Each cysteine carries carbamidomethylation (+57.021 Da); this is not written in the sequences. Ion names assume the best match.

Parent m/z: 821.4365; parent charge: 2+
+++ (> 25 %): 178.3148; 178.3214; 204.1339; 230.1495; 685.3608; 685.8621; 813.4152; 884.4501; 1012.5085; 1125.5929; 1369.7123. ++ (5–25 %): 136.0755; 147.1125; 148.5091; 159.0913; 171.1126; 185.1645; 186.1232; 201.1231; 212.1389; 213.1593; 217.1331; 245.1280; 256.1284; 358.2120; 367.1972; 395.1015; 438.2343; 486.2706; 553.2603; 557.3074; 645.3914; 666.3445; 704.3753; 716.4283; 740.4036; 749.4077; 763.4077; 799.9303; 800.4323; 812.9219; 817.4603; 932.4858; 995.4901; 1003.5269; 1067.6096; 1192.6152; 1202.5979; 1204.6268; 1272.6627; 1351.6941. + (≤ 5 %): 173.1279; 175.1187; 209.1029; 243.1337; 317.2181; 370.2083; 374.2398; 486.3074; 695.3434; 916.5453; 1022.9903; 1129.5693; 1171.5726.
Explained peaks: 147.1125: y(1) +K; 204.1339: y(2) +G; 367.1972: y(3) +Y; 438.2343: y(4) +A; 553.2603: y(5) +D; 666.3445: y(6) +I; 813.4152: y(7) +F; 884.4501: y(8) +A; 1012.5085: y(9) +Q; 1125.5929: y(10) +L; 1272.6627: y(11) +F; 1369.7123: y(12) +P; 685.3608: y(12)++; 749.4077: y(13)++ +K; 370.2083: b(3) +[+43.0058]-TKP; 1204.6268: b(10); 186.1232: y(2)-H2O; 995.4901: y(9)-NH3; 1351.6941: y(12)-H2O; 256.1284: b(2)-NH3; 740.4036: b(6)-H2O; 812.9219: precursor-NH3++; 217.1331: internal PF-CO; 245.1280: internal PF; 358.2120: internal PFL; 486.2706: internal PFLQ; 486.3074: internal KPFL; 557.3074: internal PFLQA; 704.3753: internal PFLQAF; 136.0755: imm Y; 685.8621: y(12)++ 13C
Proposed sequence: [+43.0058]-TKPFLQAFIDAYGK (fairly confident, 90%)
Modified residues: carbamylation on the N-terminus
Calculated monoisotopic mass: 1640.8562 Da
Precursor mass error: +1.3 ppm
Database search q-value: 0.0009
Observed mass: 1640.858 Da
Residues whose order the peaks leave open: none

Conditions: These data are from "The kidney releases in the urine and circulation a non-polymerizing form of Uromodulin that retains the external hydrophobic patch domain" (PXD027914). Sample details: organism: Homo sapiens; method: Orbitrap Fusion Lumos, trypsin digest, EThcD. Protease: trypsin. The fragmentation method was HCD.